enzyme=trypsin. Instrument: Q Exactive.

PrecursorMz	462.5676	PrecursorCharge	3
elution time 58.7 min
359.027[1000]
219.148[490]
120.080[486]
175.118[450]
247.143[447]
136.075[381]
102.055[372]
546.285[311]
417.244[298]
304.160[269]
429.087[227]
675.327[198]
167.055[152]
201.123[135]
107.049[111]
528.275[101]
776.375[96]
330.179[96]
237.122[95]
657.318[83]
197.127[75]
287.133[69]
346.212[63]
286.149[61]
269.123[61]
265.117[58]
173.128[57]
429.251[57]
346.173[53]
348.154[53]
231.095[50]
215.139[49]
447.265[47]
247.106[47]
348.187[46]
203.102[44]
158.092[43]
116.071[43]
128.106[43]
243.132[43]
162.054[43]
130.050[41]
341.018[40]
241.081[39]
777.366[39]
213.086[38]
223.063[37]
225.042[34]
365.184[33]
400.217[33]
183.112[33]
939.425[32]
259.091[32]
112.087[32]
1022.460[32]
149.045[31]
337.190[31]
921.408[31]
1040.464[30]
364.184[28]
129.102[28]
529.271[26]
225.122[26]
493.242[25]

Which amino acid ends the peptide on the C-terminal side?
Residue: arginine (R).

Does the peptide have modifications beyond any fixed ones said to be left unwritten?
Modifications to report: none.

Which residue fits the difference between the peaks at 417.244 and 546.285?
The residue matching the gap of 129.041 is glutamate (E), residue mass 129.043.

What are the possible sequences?
VFVTYTEELER, probability 0.99

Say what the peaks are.
219.148 [a2], 120.080 [imm F], 175.118 [y1], 247.143 [b2], 136.075 [imm Y], 102.055 [imm E], 546.285 [y4], 417.244 [y3], 304.160 [y2], 675.327 [y5], 201.123 [internal-VT], 528.275 [y4-H2O], 776.375 [y6], 237.122 [internal-TY-CO], 657.318 [y5-H2O], 287.133 [y2-NH3], 346.212 [b3], 286.149 [y2-H2O], 265.117 [internal-TY], 173.128 [internal-VT-CO], 429.251 [b4-H2O], 346.173 [internal-VTY-H2O], 231.095 [internal-TE], 215.139 [internal-EL-CO], 247.106 [internal-TY-H2O], 203.102 [internal-TE-CO], 158.092 [y1-NH3], 243.132 [internal-EL], 241.081 [internal-EE-H2O], 213.086 [internal-TE-H2O], 400.217 [y3-NH3], 183.112 [internal-VT-H2O], 259.091 [internal-EE], 112.087 [imm R-NH3], 364.184 [internal-VTY], 225.122 [internal-EL-H2O]